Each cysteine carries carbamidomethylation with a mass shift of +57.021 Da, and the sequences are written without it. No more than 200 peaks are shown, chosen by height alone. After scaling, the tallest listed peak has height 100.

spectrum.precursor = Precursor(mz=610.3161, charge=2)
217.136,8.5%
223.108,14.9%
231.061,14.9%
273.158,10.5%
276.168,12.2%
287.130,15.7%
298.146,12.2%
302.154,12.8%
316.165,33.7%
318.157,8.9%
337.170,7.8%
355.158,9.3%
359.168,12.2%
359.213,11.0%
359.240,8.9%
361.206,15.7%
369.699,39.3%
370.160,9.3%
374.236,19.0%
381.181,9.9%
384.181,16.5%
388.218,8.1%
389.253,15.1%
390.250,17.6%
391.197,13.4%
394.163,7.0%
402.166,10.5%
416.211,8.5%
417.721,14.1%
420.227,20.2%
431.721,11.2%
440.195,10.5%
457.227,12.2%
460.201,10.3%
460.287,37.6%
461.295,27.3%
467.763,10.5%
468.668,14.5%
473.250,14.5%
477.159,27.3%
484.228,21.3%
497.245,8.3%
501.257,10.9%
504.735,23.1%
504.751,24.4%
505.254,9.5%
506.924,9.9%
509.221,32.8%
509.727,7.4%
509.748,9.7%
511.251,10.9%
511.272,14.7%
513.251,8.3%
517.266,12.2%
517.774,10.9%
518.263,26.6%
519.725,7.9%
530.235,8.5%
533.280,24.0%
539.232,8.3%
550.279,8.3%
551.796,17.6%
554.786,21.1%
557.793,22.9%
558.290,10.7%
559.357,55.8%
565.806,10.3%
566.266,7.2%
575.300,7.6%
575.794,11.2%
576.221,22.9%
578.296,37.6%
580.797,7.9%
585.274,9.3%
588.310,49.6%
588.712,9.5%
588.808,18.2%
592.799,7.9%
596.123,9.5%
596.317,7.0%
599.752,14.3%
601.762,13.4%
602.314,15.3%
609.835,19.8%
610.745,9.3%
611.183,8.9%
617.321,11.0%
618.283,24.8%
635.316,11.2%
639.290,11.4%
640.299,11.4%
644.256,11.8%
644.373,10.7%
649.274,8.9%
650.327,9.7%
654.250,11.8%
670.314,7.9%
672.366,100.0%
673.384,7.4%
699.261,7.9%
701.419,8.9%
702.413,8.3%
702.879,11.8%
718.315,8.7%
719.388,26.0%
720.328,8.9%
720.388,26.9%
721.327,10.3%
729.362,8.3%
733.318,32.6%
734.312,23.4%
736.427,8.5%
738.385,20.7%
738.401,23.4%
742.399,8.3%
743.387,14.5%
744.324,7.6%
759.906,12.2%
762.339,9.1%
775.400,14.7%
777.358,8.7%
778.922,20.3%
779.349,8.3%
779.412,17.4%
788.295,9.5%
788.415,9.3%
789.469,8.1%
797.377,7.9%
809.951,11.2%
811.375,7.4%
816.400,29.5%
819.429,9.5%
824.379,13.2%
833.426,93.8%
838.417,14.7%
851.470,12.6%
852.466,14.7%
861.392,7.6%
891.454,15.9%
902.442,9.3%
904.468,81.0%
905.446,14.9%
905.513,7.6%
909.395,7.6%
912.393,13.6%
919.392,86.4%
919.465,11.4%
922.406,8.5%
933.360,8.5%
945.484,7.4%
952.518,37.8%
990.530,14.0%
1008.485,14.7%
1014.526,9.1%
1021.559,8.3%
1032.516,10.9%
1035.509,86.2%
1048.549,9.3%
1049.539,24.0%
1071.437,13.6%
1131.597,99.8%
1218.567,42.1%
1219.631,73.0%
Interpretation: ALMANCVAITR, 0.99
Modifications: only the fixed ones
Elemental formula: C50H90N16O15S2
Mass error: -3.0 ppm
Bond coverage: 8 of 10
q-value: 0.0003
Species: Caulobacter vibrioides
Neutral mass: 1218.618 Da
Order taken from the database: A1-L2, T10-R11
Peak annotations: [(276.168, "y2"), (316.165, "b3"), (389.253, "y3"), (460.287, "y4"), (477.159, "int(MANC)"), (484.228, "b5-NH3"), (501.257, "b5"), (509.748, "y9-NH3 2+"), (518.263, "y9 2+"), (559.357, "y5"), (565.806, "y10-H2O 2+"), (644.256, "b6-NH3"), (719.388, "y6"), (816.400, "y7-NH3"), (833.426, "y7"), (904.468, "y8"), (1035.509, "y9"), (1219.631, "prec")]

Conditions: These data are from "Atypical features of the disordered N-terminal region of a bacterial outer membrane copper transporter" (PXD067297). The sample was prepared from Caulobacter vibrioides NA1000. Digestion of the proteins employed trypsin. Source instrument: timsTOF Pro.